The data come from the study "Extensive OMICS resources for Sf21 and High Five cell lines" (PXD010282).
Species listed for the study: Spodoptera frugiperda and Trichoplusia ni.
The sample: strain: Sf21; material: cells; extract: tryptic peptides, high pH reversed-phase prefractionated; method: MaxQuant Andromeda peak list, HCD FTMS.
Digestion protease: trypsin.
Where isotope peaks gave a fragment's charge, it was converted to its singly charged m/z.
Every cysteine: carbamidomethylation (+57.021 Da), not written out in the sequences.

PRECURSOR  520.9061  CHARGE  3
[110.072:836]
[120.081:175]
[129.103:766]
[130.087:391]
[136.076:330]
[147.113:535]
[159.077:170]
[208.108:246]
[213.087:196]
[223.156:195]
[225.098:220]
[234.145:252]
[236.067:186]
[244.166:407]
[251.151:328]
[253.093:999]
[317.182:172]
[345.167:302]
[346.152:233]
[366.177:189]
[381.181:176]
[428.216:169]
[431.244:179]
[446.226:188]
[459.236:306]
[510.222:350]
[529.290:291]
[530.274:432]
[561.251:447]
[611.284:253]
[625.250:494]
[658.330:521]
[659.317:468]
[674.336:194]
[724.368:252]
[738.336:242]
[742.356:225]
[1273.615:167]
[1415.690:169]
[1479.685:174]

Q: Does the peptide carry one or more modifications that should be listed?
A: Yes, specifically oxidation on M7 and oxidation on M11.

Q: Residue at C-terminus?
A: K (lysine).

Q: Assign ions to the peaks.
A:
147.113: y1
234.145: y2
381.181: y3
510.222: y4
625.250: y5
738.336: y6
129.103: y1-H2O
130.087: y1-NH3
317.182: y3-CH4SO
446.226: y4-CH4SO
561.251: y5-CH4SO
674.336: y6-CH4SO
208.108: b2-H2O
345.167: b3-H2O
346.152: b3-NH3
459.236: b4-NH3
529.290: b5-H2O
530.274: b5-NH3
658.330: b6-H2O
659.317: b6-NH3
223.156: int. HL-CO
251.151: int. HL
110.072: imm H

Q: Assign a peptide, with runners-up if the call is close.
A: QPHLAEM[Oxidation]LDEM[Oxidation]SK
Probability correct: 0.99

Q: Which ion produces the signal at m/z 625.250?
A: m/z: 625.250 | Ion: y5 | Description: the last 5 residues (DEMSK), charge 1+

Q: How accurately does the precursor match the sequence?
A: m/z (calc) = 520.9059; error = +0.3 ppm.